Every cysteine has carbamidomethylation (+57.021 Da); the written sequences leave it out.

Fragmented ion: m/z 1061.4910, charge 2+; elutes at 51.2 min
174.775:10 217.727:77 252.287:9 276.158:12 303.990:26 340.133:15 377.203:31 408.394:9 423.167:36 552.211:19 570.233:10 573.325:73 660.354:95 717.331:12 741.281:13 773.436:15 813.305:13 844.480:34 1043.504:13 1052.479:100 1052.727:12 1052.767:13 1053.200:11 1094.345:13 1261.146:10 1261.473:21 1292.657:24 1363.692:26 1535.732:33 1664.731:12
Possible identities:
1) QPMTEGDAGNNYAISPVTEK: 0.90
Mods: none | Calculated mass: 2120.9684 Da | Precursor mass error: -0.5 ppm | Share of listed intensity explained: 64% | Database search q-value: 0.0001 | From protein: Solute carrier family 3 member 2b isoform X1 (slc3a2b, A0ACD6B586) | Residues: 22-41 | Neutral mass: 2120.967 Da
Fragment assignments: 1052.48 = precursor-H2O^2+; 660.35 = y6; 573.33 = y5; 844.48 = y8; 1535.73 = y15; 377.20 = y3; 1363.69 = y13; 1292.66 = y12; 1261.47 = b12-NH3; 773.44 = y7; 340.13 = b3-NH3; 813.31 = b8-NH3; 741.28 = b7-H2O; 276.16 = y2; 570.23 = b5-NH3

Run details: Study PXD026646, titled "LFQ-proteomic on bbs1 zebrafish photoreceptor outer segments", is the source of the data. Species: Danio rerio. Recorded for this sample: material: photoreceptor outer segments (retina); genotype: bbs1 knockout; time: adult, 5 months; extract: sucrose gradient enriched outer segments. Proteins were cut into peptides with trypsin. Acquisition: HCD on Q Exactive HF.